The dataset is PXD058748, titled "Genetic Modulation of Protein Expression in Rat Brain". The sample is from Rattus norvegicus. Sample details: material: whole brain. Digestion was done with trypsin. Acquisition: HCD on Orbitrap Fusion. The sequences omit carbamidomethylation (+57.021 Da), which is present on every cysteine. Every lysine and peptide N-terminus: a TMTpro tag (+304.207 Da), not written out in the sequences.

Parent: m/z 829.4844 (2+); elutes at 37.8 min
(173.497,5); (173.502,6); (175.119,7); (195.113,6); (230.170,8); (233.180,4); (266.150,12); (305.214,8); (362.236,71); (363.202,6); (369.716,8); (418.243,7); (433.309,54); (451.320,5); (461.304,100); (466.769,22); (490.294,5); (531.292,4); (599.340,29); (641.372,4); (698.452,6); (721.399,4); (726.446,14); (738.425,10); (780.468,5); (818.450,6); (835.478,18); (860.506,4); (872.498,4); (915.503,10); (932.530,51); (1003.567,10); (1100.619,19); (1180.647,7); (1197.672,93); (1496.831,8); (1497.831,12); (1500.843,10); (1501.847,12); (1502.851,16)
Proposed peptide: GVPPAPPPPAAVQR (confident, 99%)
Modified residues: only the fixed ones | Chemical formula: C70[13C]7H125N19[15N]2O19 | Calculated mass: 1656.9636 Da | Precursor mass error: -5.6 ppm | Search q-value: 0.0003 | Observed mass: 1656.954 Da
Assigned peaks: y1 at 175.119, int PP at 195.113, int PPA at 266.150, cleaved tag at 305.214, b1 at 362.236, int PPAP at 363.202, y7^2 at 369.716, y8^2 at 418.243, a2 at 433.309, b2 at 461.304, y9^2 at 466.769, int PPPPAA at 531.292, y12^2 at 599.340, y6 at 641.372, a5 at 698.452, y7-NH3 at 721.399, b5 at 726.446, y7 at 738.425, y8-NH3 at 818.450, y8 at 835.478, y9-NH3 at 915.503, y9 at 932.530, y10 at 1003.567, y11 at 1100.619, y12-NH3 at 1180.647, y12 at 1197.672